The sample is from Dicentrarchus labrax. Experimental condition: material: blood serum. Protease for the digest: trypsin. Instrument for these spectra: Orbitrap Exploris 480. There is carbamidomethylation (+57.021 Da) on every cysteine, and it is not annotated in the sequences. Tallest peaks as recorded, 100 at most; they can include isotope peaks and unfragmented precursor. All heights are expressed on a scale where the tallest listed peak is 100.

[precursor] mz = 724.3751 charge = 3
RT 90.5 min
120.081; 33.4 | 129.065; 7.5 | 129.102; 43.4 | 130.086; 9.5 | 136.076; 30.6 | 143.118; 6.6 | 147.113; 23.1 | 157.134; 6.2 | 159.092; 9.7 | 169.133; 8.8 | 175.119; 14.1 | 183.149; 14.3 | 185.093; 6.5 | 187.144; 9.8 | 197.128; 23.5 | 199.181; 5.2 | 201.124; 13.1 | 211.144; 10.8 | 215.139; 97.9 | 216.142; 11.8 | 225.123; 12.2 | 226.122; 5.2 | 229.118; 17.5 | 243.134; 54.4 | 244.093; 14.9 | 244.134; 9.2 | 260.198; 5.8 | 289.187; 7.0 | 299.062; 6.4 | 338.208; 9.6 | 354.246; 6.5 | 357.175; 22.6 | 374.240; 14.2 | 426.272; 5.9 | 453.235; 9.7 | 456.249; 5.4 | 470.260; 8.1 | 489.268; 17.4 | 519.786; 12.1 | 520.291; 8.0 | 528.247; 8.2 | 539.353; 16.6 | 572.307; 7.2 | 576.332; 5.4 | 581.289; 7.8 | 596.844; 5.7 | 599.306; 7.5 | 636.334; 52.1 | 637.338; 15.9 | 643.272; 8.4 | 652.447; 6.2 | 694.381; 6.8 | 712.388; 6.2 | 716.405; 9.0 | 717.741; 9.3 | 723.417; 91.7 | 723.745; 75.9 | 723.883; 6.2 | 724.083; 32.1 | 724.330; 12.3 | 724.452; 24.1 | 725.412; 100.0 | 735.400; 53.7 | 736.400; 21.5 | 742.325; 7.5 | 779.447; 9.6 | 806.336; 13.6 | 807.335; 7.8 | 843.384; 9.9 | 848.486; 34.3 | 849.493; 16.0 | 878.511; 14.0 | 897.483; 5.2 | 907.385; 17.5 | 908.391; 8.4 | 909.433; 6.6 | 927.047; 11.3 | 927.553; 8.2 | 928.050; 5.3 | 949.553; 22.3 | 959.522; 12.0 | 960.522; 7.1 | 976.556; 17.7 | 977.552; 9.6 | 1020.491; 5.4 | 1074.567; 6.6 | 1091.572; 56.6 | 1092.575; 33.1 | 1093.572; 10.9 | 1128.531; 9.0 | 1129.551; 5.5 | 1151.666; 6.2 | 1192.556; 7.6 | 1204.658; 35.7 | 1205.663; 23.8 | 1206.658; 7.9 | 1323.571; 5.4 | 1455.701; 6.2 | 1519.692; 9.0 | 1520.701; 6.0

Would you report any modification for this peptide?
Yes, this peptide has oxidation on M18.

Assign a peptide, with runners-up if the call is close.
IPSIKIPVMGDLTYDFSM(+15.99)K, probability 0.99

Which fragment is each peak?
y1-H2O+ = 129.102; F immonium = 120.081; Y immonium = 136.076; y1+ = 147.113; y7+ = 907.385; b5+ = 539.353; a2+ = 183.149; y6+ = 806.336; b2+ = 211.144; y1-NH3+ = 130.086; y10-CH4SO+ = 1128.531; y13+ = 1519.692; y7+ isotope = 908.391; y5+ = 643.272; y4+ = 528.247; y6+ isotope = 807.335; y13-CH4SO+ = 1455.701; b6+ = 652.447; b11+ = 1151.666; y13+ isotope = 1520.701; y8+ = 1020.491; y11+ = 1323.571; b11++ = 576.332
Probable co-eluting peptide: EIIDQLVFDNLK, charge 2, m/z 723.90; its peaks: b2+ = 243.134; y2+ = 260.198; y3+ = 374.240; y4+ = 489.268; b5+ = 599.306; y5+ = 636.334; b6+ = 712.388; y8+ = 976.556; y10+ = 1204.658